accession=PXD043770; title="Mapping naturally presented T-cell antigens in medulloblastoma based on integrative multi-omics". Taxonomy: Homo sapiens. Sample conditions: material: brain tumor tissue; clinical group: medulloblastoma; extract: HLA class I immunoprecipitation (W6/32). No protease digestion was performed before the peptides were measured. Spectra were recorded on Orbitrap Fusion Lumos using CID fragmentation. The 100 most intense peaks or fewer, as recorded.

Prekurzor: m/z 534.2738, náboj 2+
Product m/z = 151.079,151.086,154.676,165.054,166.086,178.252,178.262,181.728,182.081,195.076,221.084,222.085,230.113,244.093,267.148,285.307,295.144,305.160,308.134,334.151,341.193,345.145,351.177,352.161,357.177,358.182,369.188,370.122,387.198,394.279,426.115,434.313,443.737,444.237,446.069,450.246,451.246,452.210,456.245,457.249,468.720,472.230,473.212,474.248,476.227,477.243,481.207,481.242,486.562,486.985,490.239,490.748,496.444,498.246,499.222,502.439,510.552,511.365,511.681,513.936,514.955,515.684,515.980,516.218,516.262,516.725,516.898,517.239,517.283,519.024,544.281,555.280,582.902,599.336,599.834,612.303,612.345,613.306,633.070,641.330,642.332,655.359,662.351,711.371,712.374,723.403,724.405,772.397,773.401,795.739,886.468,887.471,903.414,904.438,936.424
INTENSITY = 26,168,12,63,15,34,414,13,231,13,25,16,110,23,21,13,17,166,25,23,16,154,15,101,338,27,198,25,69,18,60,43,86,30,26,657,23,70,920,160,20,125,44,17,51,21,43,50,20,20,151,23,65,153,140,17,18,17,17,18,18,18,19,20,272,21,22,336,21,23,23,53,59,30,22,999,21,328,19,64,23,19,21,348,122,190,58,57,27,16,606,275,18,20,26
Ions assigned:
182.081 y_1
345.145 y_2
555.280 y_4
612.303 y_5
711.371 y_6
244.093 b_2
357.177 b_3
456.245 b_4
723.403 b_7
886.468 b_8
358.182 b_3+i
457.249 b_4+i
613.306 y_5+i
712.374 y_6+i
724.405 b_7+i
887.471 b_8+i
Hits:
* NEIVGPLYY (99%)
Mods: none; Formula: C51H74N10O15; Calculated monoisotopic mass: 1066.5335 Da; Precursor mass error: -0.4 ppm; Share of listed intensity explained: 50%; Cleavages seen: 6 of 8; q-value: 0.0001; Protein match: TBC1 domain family member 13 (TBC1D13, Q9NVG8); Location: 232-240; Measured neutral mass: 1066.533 Da; Stretches of unproven order: N1-E2, P6-L7